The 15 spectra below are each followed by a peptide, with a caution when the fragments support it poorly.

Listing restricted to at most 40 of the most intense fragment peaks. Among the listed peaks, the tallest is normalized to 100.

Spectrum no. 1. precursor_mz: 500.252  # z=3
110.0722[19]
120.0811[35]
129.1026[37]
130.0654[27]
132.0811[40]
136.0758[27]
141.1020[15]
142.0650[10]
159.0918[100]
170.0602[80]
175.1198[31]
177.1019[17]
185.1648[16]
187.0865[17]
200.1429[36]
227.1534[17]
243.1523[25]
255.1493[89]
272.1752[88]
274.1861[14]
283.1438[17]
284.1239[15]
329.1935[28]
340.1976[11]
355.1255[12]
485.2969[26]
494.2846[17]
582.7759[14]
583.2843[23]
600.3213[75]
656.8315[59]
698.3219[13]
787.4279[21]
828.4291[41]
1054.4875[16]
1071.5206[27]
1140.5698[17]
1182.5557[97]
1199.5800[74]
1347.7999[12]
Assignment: WLQQDLDDRGPR
Reliability: confident
Fragment annotation: immonium W 159.0918; y1 175.1198; y4(2+) 243.1523; y2-NH3 255.1493; y2 272.1752; y3 329.1935; y4 485.2969; y5 600.3213; y11(2+) 656.8315; y6-NH3 698.3219; y7 828.4291; y9-NH3 1054.4875; y9 1071.5206; y10-NH3 1182.5557; y10 1199.5800

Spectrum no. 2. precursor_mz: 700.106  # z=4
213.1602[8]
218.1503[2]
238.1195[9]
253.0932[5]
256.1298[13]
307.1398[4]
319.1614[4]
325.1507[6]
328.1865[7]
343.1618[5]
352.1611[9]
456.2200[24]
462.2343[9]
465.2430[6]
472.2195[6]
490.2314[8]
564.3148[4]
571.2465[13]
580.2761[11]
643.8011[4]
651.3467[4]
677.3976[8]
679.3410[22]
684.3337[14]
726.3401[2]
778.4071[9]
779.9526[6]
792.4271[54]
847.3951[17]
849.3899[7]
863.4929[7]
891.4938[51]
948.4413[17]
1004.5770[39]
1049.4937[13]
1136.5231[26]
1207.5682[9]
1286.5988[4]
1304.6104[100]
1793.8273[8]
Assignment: IVDIVHDVLPASSFPASTTYIDHGDK
Reliability: confident
Fragment annotation: b2 213.1602; internal-PAS-H2O 238.1195; internal-HD 253.0932; internal-PAS 256.1298; y3 319.1614; b3 328.1865; internal-PASS 343.1618; internal-VHD 352.1611; y4 456.2200; internal-DIVH 465.2430; internal-PASSF 490.2314; y5 571.2465; y12-H2O(2+) 643.8011; b6 677.3976; y6 684.3337; y13(2+) 726.3401; b7 792.4271; y7 847.3951; a8 863.4929; b8 891.4938; y8 948.4413; b9 1004.5770; y9 1049.4937; y10 1136.5231; y11 1207.5682; y12-H2O 1286.5988; y12 1304.6104; y17 1793.8273

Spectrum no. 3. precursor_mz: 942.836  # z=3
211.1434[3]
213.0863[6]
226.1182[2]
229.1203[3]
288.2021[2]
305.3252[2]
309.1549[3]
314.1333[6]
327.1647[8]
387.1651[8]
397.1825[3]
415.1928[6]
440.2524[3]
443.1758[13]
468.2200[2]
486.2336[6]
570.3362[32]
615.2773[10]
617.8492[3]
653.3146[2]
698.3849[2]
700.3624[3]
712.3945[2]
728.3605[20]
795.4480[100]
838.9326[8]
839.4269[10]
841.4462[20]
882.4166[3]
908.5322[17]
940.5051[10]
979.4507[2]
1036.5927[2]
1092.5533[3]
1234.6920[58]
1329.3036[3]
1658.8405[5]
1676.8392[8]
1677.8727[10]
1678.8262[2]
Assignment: EVWAELLVPIPDTEPTQLPQPGQLR
Reliability: confident
Fragment annotation: internal-PI 211.1434; internal-PD 213.0863; internal-PQ 226.1182; b2 229.1203; y2 288.2021; internal-PTQ-H2O 309.1549; internal-PDT 314.1333; internal-PTQ 327.1647; internal-WAE 387.1651; b3-H2O 397.1825; b3 415.1928; internal-PTQL 440.2524; internal-PDTE 443.1758; b4-H2O 468.2200; b4 486.2336; y5 570.3362; b5 615.2773; y11(2+) 617.8492; internal-PIPDTE 653.3146; a6 700.3624; b6 728.3605; y7 795.4480; y15(2+) 838.9326; y15(2+) iso1 839.4269; b7 841.4462; y8 908.5322; b8 940.5051; y9 1036.5927; y11 1234.6920; y15-H2O 1658.8405

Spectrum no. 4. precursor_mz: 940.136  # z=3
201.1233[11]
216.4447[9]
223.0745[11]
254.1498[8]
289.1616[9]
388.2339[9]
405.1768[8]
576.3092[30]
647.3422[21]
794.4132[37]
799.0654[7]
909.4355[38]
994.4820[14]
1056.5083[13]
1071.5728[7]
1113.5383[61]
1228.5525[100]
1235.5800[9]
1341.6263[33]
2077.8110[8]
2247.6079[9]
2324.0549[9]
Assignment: ALSIGTNASFSVESLIDGFDFASTVNR
Reliability: fairly confident
Fragment annotation: internal-LS 201.1233; b3-H2O 254.1498; y2 289.1616; y3 388.2339; y5 576.3092; y6 647.3422; y7 794.4132; y8 909.4355; y9 1056.5083; y10 1113.5383; y11 1228.5525; y12 1341.6263

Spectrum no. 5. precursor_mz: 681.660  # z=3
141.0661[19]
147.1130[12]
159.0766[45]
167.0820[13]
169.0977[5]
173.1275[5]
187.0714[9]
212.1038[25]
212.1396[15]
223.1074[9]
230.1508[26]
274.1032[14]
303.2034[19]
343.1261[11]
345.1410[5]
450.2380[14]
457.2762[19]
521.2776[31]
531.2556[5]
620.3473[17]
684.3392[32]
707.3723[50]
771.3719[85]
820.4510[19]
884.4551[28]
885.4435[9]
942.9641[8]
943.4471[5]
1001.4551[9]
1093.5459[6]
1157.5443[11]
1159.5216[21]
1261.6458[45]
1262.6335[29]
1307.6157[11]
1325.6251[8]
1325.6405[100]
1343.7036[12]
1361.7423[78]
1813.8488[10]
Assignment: ASADGSTKPAGSELSYAM[Oxidation]GVK
Reliability: confident
Fragment annotation: b2-H2O 141.0661; y1 147.1130; b2 159.0766; internal-PA 169.0977; internal-AD 187.0714; b3-H2O 212.1038; internal-TK-H2O 212.1396; internal-TK 230.1508; internal-SAD 274.1032; y3 303.2034; b4 345.1410; y4 450.2380; y5-CH4SO 457.2762; y5 521.2776; y6 684.3392; y7-CH4SO 707.3723; y7 771.3719; y8 884.4551; b11 943.4471; y11-CH4SO 1093.5459; y11 1157.5443; b13 1159.5216; y13-CH4SO 1261.6458; y13 1325.6405

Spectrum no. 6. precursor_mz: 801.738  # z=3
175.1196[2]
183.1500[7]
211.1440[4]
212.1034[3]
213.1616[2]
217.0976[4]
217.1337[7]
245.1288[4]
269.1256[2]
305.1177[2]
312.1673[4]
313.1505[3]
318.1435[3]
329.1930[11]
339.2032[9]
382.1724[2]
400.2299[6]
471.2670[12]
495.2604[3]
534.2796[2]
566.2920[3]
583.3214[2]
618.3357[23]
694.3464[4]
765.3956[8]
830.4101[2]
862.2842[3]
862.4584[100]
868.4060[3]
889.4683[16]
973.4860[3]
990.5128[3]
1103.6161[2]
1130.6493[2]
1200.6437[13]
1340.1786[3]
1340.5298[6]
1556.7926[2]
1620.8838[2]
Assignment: FSTPGGTSIGPNSPLQPFFAAPGR
Reliability: fairly confident
Fragment annotation: y1 175.1196; internal-PL-CO 183.1500; internal-PL 211.1440; internal-PN 212.1034; b2-H2O 217.0976; internal-PF-CO 217.1337; internal-PF 245.1288; internal-GPN 269.1256; y3-NH3 312.1673; internal-TPGG 313.1505; b3-H2O 318.1435; y3 329.1930; internal-PLQ 339.2032; y4 400.2299; y5 471.2670; internal-PLQPF 583.3214; y6 618.3357; y7 765.3956; b9-H2O 830.4101; y8 862.4584; y9-NH3 973.4860; y9 990.5128; y11 1200.6437

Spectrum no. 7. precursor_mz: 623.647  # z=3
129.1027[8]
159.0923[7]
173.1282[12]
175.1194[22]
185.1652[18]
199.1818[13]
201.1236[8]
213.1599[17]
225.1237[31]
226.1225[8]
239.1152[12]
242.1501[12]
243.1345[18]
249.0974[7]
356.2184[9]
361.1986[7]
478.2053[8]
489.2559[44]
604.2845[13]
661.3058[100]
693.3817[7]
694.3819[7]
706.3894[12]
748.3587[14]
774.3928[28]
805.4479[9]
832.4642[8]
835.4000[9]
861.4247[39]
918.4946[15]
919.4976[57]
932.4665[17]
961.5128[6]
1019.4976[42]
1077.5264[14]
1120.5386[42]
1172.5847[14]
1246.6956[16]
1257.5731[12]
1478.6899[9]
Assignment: [Acetyl]-SIIQQHTSASLGDQWR
Reliability: confident
Fragment annotation: immonium W 159.0923; internal-SL-CO 173.1282; y1 175.1194; internal-SL 201.1236; b2-H2O 225.1237; internal-HT 239.1152; internal-IQ 242.1501; b2 243.1345; b3 356.2184; y2 361.1986; y3 489.2559; y4 604.2845; y5 661.3058; y13-H2O(2+) 748.3587; y6 774.3928; y7 861.4247; y8 932.4665; y9 1019.4976; b10-H2O 1077.5264; y10 1120.5386

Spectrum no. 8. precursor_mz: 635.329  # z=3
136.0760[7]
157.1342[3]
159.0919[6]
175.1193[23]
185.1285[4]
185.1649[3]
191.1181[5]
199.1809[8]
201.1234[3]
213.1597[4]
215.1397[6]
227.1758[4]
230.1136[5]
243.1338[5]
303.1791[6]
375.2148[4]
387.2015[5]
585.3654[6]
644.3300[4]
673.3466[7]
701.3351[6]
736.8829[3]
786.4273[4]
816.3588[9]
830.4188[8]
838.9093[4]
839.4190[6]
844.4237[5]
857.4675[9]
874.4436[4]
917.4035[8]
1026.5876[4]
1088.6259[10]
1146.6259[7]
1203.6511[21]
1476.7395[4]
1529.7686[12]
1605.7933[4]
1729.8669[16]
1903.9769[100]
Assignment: AFRGPGDDTIALFRPDR
Reliability: fairly confident
Fragment annotation: y1 175.1193; a2 191.1181; b3 375.2148; y3 387.2015; y5-NH3 673.3466; b7 701.3351; y13(2+) 736.8829; y6-NH3 786.4273; b8 816.3588; y7-NH3 857.4675; b9 917.4035; y9 1088.6259; y10 1203.6511; y14 1529.7686; b16 1729.8669; precursor 1903.9769

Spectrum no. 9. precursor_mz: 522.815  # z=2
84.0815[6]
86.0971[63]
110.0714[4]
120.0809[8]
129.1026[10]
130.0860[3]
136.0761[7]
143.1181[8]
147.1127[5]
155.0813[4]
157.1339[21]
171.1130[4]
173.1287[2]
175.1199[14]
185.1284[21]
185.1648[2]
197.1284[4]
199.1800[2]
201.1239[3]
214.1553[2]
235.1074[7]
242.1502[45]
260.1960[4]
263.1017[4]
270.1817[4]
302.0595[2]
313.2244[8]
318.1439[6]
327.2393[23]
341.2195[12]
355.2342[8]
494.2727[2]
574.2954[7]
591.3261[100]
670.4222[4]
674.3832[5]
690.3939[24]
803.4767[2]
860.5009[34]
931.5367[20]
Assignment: IAGLVPGYVR
Reliability: confident
Fragment annotation: immonium L/I 86.0971; immonium Y 136.0761; internal-GL-CO 143.1181; internal-PG 155.0813; a2 157.1339; internal-GL 171.1130; y1 175.1199; b2 185.1284; internal-VP 197.1284; a3 214.1553; b3 242.1502; internal-GLV 270.1817; internal-PGY 318.1439; a4 327.2393; internal-AGLV 341.2195; b4 355.2342; y4 494.2727; y5-NH3 574.2954; y5 591.3261; y6 690.3939; y7 803.4767; y8 860.5009; y9 931.5367

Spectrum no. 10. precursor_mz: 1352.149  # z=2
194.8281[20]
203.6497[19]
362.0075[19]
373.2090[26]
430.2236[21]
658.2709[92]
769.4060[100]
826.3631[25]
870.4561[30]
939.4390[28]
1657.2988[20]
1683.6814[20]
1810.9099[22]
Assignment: SLETTEYAPVC[Carbamidomethyl]WDPAITPLEGPLSG
Reliability: tentative
Fragment annotation: y4 373.2090; y5 430.2236; y8 769.4060; y9 870.4561

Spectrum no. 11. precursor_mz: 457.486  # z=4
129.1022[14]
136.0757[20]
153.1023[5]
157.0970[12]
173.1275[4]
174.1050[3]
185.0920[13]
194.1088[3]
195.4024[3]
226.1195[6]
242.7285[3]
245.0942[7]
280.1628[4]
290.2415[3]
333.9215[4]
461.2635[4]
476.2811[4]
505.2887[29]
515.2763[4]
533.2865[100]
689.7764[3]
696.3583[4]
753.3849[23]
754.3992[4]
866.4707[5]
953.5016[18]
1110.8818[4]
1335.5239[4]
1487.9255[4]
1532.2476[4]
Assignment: FRGTAPM[Oxidation]PSIGYGSNKK
Reliability: fairly confident
Fragment annotation: y1-H2O 129.1022; immonium Y 136.0757; internal-PS-CO 157.0970; internal-PS 185.0920; internal-PM[Oxidation] 245.0942; y4 476.2811; a5 505.2887; b5 533.2865; y6 696.3583; y7 753.3849; y8 866.4707; y9 953.5016

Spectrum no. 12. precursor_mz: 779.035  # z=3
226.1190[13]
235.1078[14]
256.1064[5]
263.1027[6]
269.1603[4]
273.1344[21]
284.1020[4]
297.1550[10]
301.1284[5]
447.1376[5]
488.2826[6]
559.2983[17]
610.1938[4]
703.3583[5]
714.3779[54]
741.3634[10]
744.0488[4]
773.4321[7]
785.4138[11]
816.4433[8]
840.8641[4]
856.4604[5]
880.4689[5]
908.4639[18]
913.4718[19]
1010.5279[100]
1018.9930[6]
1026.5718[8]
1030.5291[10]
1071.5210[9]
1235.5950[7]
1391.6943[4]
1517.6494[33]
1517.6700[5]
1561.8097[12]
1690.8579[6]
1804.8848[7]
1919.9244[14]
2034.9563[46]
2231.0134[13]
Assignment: NWDDNEGLRPSYDTIPTWR
Reliability: fairly confident
Fragment annotation: a2 273.1344; b2-NH3 284.1020; b2 301.1284; y4 559.2983; y6 773.4321; y10 1235.5950; y11 1391.6943; y13 1561.8097; y14 1690.8579; y15 1804.8848; y16 1919.9244; y17 2034.9563

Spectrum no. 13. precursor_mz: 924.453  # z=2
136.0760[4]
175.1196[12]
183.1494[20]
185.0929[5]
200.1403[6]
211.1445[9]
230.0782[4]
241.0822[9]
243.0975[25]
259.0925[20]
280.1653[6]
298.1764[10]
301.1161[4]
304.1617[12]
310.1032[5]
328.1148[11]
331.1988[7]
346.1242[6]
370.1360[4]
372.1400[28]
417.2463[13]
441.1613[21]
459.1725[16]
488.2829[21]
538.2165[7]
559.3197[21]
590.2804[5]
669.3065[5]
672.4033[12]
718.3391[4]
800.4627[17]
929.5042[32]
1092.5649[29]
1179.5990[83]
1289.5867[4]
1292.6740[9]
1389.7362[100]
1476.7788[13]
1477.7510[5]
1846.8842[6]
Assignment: [Acetyl]-AEESPISYEQLAAIER
Reliability: confident
Fragment annotation: immonium Y 136.0760; y1 175.1196; internal-PI-CO 183.1494; internal-SP 185.0929; internal-PI 211.1445; internal-EE-H2O 241.0822; b2 243.0975; internal-EE 259.0925; internal-SPI-H2O 280.1653; internal-SPI 298.1764; y2 304.1617; internal-EES-H2O 328.1148; internal-EES 346.1242; b3 372.1400; y3 417.2463; b4-H2O 441.1613; b4 459.1725; y4 488.2829; b5-H2O 538.2165; y5 559.3197; internal-PISYE 590.2804; b6 669.3065; y6 672.4033; internal-PISYEQ 718.3391; y7 800.4627; y8 929.5042; y9 1092.5649; y10 1179.5990; b11 1289.5867; y11 1292.6740; y12 1389.7362; y13 1476.7788

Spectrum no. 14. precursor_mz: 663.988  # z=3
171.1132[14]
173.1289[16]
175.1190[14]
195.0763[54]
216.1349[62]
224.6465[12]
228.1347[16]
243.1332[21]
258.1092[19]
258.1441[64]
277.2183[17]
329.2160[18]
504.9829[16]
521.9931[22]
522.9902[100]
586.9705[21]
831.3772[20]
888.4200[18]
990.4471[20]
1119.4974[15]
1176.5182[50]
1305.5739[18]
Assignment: SKIEVQEGEGGERWEEK
Reliability: fairly confident
Fragment annotation: b2 216.1349; internal-VQ 228.1347; internal-IE 243.1332; internal-QE 258.1092; y2-H2O 258.1441; b3 329.2160; y14(2+) 831.3772; y8 990.4471; y9 1119.4974; y10 1176.5182; y11 1305.5739

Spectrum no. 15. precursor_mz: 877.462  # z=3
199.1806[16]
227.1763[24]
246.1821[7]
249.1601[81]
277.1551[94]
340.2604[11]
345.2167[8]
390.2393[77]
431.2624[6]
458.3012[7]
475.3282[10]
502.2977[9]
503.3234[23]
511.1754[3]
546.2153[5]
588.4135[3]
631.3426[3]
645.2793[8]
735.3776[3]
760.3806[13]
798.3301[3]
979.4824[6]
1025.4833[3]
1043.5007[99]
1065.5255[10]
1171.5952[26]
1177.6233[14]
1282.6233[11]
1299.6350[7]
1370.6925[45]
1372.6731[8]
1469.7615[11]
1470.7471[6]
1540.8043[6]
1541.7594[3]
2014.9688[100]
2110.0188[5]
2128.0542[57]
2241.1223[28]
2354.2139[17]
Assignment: YILLLGSDSQAVAQKPADEEAGQVK
Reliability: confident
Fragment annotation: internal-IL-CO 199.1806; internal-IL 227.1763; y2 246.1821; a2 249.1601; b2 277.1551; internal-ILL 340.2604; b3 390.2393; y4 431.2624; a4 475.3282; y5 502.2977; b4 503.3234; y6 631.3426; y14(2+) 735.3776; y7 760.3806; y19(2+) 979.4824; y10-H2O 1025.4833; y10 1043.5007; y11 1171.5952; y23(2+) 1177.6233; y12-NH3 1282.6233; y13 1370.6925; y14 1469.7615; y15 1540.8043; y20 2014.9688; y21 2128.0542; y22 2241.1223; y23 2354.2139

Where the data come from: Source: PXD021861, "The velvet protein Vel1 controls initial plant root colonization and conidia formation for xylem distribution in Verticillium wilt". The analysed material came from Verticillium dahliae JR2. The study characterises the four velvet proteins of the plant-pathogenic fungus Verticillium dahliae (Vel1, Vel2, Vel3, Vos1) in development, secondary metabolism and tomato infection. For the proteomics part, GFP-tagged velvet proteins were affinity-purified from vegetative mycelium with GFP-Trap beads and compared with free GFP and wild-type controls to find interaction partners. Proteolysis: trypsin. MS instrument: Q Exactive HF. These are deconvoluted peaks, so an ion of higher charge, the precursor included, can appear at its 1+ m/z.